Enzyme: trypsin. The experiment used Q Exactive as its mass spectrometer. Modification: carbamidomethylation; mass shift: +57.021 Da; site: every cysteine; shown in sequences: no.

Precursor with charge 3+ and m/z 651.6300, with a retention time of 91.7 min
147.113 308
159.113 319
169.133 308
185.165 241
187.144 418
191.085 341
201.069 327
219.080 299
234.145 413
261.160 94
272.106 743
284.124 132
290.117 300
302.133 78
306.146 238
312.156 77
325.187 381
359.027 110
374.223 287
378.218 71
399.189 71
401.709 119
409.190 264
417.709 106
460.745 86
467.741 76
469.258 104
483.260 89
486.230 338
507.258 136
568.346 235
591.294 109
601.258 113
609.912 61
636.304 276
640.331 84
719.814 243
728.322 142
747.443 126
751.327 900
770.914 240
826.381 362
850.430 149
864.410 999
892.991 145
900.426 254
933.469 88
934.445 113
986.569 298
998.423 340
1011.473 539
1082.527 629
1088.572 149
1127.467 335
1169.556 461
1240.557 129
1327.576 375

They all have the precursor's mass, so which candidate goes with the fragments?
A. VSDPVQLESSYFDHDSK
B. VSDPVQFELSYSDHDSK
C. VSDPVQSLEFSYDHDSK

Answer: C

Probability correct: 0.99
Peak assignments:
| m/z | ion |
|---|---|
| 234.145 | y2 |
| 325.187 | PVQ internal |
| 1327.576 | y11 |
| 826.381 | y14++ |
| 998.423 | y8 |
| 486.230 | y4 |
| 1127.467 | y9 |
| 159.113 | a2 |
| 147.113 | y1 |
| 719.814 | y12-NH3++ |
| 728.322 | y12++ |
| 284.124 | b3-H2O |
| 1240.557 | y10 |
| 601.258 | y5 |
| 302.133 | b3 |
| 312.156 | DPV internal |
| 399.189 | b4 |
Likely co-fragmented peptide: MSAFLDECLSK/2 at m/z 650.80, with b2 219.080, b3 290.117, y4 507.258, y5 636.304, y6 751.327, y7 864.410, y10 1169.556